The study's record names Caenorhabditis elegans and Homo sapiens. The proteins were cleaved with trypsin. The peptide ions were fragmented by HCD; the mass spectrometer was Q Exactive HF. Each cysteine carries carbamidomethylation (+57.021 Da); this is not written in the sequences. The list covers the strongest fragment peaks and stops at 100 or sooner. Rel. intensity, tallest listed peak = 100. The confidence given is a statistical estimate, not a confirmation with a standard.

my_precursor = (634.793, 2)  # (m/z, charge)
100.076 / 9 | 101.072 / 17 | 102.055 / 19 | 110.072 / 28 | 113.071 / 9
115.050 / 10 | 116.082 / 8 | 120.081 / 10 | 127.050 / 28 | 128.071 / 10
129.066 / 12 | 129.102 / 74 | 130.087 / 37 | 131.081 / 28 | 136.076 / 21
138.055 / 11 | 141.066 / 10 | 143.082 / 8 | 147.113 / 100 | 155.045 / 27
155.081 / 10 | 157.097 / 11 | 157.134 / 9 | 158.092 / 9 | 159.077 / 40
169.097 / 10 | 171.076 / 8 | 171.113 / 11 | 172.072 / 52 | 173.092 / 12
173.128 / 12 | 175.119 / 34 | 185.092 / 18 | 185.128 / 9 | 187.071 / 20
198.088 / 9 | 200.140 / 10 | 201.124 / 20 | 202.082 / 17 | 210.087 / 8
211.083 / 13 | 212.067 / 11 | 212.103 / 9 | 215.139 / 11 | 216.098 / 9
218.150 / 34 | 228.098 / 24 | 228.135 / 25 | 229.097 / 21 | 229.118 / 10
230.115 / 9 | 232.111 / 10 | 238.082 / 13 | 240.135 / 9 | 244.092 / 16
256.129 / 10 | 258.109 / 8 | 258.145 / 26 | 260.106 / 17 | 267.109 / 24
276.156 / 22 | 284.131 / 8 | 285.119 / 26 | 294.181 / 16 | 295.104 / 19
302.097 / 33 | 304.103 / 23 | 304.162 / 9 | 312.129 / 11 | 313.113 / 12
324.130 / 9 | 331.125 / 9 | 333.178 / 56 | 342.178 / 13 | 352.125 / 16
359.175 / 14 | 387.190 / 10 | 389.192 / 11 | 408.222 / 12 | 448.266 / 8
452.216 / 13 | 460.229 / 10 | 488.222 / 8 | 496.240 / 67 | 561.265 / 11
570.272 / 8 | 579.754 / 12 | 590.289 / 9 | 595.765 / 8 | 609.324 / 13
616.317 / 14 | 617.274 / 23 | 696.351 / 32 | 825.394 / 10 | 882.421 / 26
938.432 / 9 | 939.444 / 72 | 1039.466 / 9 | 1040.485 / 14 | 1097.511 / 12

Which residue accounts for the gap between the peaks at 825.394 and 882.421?
They sit 57.027 apart, and that matches glycine (G) (residue mass 57.021).

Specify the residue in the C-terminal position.
K, that is, lysine.

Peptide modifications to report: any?
No, there is none to report.

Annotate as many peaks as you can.
147.113  y1
276.156  y2
333.178  y3
496.240  y4
609.324  y5
696.351  y6
825.394  y7
882.421  y8
939.444  y9
1040.485  y10
1097.511  y11
172.072  b2
229.097  b3
129.102  y1-H2O
130.087  y1-NH3
258.145  y2-H2O
155.045  b2-NH3
211.083  b3-H2O
212.067  b3-NH3
312.129  b4-H2O
313.113  b4-NH3
198.088  internal GTG-H2O
216.098  internal GTG
244.092  internal GGE
331.125  internal GGES
387.190  internal GESI
102.055  imm. E
136.076  imm. Y

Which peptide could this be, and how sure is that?
GNGTGGESIYGEK (very high)

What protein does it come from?
Peptidyl-prolyl cis-trans isomerase 3 (cyn-3, P52011, Caenorhabditis elegans), residues 77 to 89; it is shared, with other genes numbering 1.